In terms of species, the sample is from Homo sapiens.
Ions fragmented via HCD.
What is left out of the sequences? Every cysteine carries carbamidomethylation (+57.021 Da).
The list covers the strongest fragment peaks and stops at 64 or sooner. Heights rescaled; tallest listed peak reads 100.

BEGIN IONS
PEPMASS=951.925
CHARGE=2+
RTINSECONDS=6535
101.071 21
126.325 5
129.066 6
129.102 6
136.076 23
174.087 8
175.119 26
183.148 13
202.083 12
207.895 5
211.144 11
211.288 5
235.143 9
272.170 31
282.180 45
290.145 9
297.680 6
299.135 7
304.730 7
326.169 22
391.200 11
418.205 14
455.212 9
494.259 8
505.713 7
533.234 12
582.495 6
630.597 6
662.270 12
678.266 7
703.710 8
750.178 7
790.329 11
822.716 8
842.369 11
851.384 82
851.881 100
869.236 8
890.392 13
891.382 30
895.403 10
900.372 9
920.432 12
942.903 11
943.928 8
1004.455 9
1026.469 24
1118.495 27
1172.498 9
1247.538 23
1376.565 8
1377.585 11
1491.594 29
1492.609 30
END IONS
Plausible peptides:
1. NSPLDEENLTQEN(deam)QDR: 95%
2. NSPLDEENLTQENQ(deam)DR: 5%
The fragments leave the site open.
Modifications: deamidation on N13
Monoisotopic mass: 1901.8239 Da
Intensity explained: 60%
Bond coverage: 14 of 15
Source protein: Alpha-1-antichymotrypsin (SERPINA3, P01011)
Species: Homo sapiens
Precursor neutral mass: 1901.835 Da
Stretches of unproven order: N1-S2
Annotated peaks for the first candidate: 101.07 imm Q, 174.09 a2, 175.12 y1, 202.08 b2, 290.15 y2, 299.14 b3, 326.17 internal PLD, 418.21 y3, 455.21 internal PLDE, 533.23 y4, 662.27 y5, 790.33 y6, 842.37 y14-H2O^2, 851.38 y14^2, 851.88 y14^2 13C, 891.38 y7, 942.90 parent-H2O^2, 1004.46 y8, 1118.50 y9, 1247.54 y10, 1376.57 y11, 1491.59 y12, 1492.61 y12 13C